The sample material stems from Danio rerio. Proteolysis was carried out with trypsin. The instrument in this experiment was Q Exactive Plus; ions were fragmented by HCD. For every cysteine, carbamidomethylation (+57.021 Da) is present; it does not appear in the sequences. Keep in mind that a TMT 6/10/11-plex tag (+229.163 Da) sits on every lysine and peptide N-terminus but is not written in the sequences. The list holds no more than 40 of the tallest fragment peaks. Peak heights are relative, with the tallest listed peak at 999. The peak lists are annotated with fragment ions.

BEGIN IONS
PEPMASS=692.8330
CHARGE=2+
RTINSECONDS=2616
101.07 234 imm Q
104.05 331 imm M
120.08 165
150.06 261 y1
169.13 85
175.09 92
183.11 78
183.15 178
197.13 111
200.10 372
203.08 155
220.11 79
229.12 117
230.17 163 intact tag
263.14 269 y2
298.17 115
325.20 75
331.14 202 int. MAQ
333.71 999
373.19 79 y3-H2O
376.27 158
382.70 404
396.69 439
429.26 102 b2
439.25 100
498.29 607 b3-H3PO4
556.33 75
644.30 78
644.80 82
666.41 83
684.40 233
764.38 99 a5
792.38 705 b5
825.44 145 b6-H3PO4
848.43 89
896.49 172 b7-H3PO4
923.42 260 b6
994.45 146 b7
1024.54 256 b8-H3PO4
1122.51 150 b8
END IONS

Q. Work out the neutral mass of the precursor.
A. 1383.651 Da [(m/z − 1.00728) × 2].

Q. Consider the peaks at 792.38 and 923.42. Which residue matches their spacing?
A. The gap equals 131.04 and corresponds to methionine (M), which has a residue mass of 131.04.

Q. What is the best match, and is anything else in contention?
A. AQS(ph)PVMAQIM, 99%

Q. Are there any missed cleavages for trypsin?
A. No missed cleavages.

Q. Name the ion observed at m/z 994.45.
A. m/z 994.45 is b7: the first 7 residues (AQSPVMA), charge 1+.

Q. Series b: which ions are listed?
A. b2, b5, b6, b7 and b8.

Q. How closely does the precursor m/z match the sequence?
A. The calculated m/z equals 692.8320; accordingly, the error equals +1.4 ppm.